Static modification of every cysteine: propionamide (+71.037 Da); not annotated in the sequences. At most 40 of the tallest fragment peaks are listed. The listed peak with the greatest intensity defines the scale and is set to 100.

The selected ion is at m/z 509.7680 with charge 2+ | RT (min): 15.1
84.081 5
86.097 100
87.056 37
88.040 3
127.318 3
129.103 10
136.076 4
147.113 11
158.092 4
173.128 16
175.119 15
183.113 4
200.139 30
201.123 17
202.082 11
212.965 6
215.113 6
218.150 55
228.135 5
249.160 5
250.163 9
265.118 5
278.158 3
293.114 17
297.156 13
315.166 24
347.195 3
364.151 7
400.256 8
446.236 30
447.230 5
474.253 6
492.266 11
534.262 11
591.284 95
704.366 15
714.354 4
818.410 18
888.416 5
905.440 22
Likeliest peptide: ISNIGSNSAR (99%)
Chemical formula: C40H71N15O16 | Calculated mass: 1017.5203 Da | Bond coverage: 7 of 9 | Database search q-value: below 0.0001 | Source protein: Collagen alpha-1(XIV) chain (COL14A1, E1BA17) | Order not fixed by the main ion series: N7-A9
Peak labels: y1 (175.119), y4 (447.230), y5 (534.262), y6 (591.284), y7 (704.366), y8 (818.410), y9 (905.440), b2 (201.123), b3 (315.166), y1-NH3 (158.092), y9-NH3 (888.416), b2-H2O (183.113), b3-H2O (297.156), a2 (173.128), int. NI-CO (200.139), int. SN (202.082), int. NI (228.135), immonium L/I (86.097), immonium N (87.056)

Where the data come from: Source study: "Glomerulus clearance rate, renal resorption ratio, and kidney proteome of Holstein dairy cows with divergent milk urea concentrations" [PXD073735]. Source organism: Bos taurus. Recorded for this sample: strain: German Holstein; material: kidney cortex and medulla; medium: total mixed ration, 15% crude protein. Protease for the digest: trypsin. Instrument used: Q Exactive HF.